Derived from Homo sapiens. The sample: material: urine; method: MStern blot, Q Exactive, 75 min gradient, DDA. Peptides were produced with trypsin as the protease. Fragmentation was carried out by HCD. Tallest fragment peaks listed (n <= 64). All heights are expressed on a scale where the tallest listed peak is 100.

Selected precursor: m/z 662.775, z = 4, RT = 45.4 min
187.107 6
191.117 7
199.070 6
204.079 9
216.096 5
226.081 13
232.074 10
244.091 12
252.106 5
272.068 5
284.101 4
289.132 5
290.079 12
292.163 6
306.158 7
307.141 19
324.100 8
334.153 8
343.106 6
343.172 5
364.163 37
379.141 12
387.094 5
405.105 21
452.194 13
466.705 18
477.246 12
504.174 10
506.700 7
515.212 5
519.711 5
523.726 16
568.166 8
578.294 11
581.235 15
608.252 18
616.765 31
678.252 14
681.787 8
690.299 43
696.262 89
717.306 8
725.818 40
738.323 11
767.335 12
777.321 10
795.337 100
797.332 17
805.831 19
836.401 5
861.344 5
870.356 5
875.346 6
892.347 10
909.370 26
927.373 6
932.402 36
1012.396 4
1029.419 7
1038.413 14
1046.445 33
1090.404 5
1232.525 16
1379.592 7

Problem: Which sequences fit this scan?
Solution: KYC(cam)EDVNEC(cam)AFWNHGC(cam)TLGC(cam)K
Match confidence: confident
Other candidates: n/a

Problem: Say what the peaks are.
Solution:
- 204.08: int. C(cam)A-CO
- 216.10: int. NE-CO
- 226.08: int. NE-H2O
- 232.07: int. C(cam)A
- 244.09: int. NE
- 252.11: int. NH
- 272.07: int. C(cam)E-H2O
- 289.13: y(2)-H2O
- 290.08: int. C(cam)E
- 292.16: b(2)
- 306.16: int. FW-CO
- 307.14: y(2)
- 324.10: int. YC(cam)
- 334.15: int. FW
- 364.16: y(3)
- 379.14: int. C(cam)AF
- 387.09: int. C(cam)ED-H2O
- 405.11: int. C(cam)ED
- 452.19: b(3)
- 466.71: y(8)^2
- 477.25: y(4)
- 504.17: int. C(cam)EDV
- 515.21: y(9)-NH3^2
- 519.71: b(8)^2
- 523.73: y(9)^2
- 568.17: int. YC(cam)ED
- 578.29: y(5)
- 581.24: b(4)
- 608.25: y(10)-NH3^2
- 616.77: y(10)^2
- 678.25: b(5)-H2O
- 681.79: y(11)-NH3^2
- 690.30: y(11)^2
- 696.26: b(5)
- 717.31: y(12)-NH3^2
- 725.82: y(12)^2
- 738.32: y(6)
- 767.34: a(6)
- 777.32: b(6)-H2O
- 795.34: b(6)
- 805.83: y(13)^2
- 861.34: y(14)-H2O^2
- 870.36: y(14)^2
- 892.35: b(7)-NH3
- 909.37: b(7)
- 927.37: b(14)^2
- 932.40: y(8)
- 1029.42: y(9)-NH3
- 1038.41: b(8)
- 1046.45: y(9)
- 1232.53: y(10)
- 1379.59: y(11)

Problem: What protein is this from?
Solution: Pro-epidermal growth factor (EGF, P01133), residues 352 to 372.

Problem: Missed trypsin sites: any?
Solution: Cleavage was missed after K1, for a total of 1.

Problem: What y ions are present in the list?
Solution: y2, y3, y4, y5, y6, y8, y9, y10, y11, y12, y13 and y14.